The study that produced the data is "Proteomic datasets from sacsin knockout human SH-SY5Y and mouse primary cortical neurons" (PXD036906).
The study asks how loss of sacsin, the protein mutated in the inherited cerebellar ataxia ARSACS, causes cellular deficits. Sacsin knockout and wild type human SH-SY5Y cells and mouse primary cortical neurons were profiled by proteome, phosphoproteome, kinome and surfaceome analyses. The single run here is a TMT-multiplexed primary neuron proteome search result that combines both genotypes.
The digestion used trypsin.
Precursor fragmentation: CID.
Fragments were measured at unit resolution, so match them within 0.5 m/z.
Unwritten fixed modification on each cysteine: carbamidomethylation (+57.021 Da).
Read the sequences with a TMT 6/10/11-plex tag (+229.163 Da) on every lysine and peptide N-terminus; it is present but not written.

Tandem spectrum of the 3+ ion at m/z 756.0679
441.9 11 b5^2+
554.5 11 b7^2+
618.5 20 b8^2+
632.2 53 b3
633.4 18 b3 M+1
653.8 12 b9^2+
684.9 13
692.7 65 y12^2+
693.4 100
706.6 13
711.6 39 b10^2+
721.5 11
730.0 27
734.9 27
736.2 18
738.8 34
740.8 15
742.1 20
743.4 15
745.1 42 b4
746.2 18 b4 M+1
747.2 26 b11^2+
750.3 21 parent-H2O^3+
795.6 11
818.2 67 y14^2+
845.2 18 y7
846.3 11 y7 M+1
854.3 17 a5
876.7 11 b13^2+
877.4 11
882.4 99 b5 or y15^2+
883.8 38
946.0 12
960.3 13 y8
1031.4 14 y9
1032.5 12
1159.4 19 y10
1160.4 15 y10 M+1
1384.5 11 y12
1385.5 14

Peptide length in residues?
Number of residues: 17.

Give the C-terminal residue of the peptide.
R, arginine.

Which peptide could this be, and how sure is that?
{"CLEIHPQQADAMELLLR": 0.99}